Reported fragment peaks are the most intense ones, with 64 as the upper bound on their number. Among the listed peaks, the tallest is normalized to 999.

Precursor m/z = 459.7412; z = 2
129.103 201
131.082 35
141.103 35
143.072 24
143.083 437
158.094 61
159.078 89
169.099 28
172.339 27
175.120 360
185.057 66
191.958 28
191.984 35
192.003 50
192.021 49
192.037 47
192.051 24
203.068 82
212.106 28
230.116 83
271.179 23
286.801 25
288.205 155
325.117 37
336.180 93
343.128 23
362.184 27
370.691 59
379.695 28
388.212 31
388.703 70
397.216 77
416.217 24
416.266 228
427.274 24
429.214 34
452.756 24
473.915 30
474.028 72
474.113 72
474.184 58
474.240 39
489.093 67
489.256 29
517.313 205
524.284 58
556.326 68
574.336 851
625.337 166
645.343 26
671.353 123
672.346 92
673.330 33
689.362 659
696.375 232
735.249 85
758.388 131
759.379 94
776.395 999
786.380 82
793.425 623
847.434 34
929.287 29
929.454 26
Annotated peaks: y1+ 175.120, y2+ 288.205, y3+ 416.266, y4+ 517.313, y5+ 574.336, y6+ 689.362, y7+ 776.395, y7++ 388.703, y8+ 847.434, b2+ 143.083, b3+ 230.116, y1-NH3+ 158.094, y2-NH3+ 271.179, y5-H2O+ 556.326, y6-H2O+ 671.353, y6-H2O++ 336.180, y7-H2O+ 758.388, y7-H2O++ 379.695, b3-H2O+ 212.106, internal-AS-CO 131.082, internal-AS 159.078, internal-SN[Deamidated]-H2O 185.057, internal-SN[Deamidated] 203.068
Best hit: AASN[Deamidated]GTQIR
How sure: 99%
Modifications: deamidation on N4
Molecular formula: C36H63N13O15
Calculated mass: 917.4567 Da
Precursor mass error: +12.2 ppm
Explained intensity: 63%
Backbone bonds with an ion: 8 of 8
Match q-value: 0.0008
From protein: Structure-specific endonuclease subunit SLX4 (SLX4, Q8IY92)
Protein positions: 79-87
Protein's organism: Homo sapiens

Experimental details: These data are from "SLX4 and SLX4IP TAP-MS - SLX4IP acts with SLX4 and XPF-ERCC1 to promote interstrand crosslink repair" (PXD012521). The sample was prepared from Homo sapiens. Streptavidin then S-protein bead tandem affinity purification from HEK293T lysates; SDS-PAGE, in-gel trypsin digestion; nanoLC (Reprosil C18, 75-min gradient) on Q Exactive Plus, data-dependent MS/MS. Sample details: strain: HEK293T; material: cells; treatment: mitomycin C; dose: 100 ng/ml; time: 24 h; extract: tandem affinity purification (streptavidin and S-protein beads). Digested with trypsin. MS2 fragmentation method: HCD.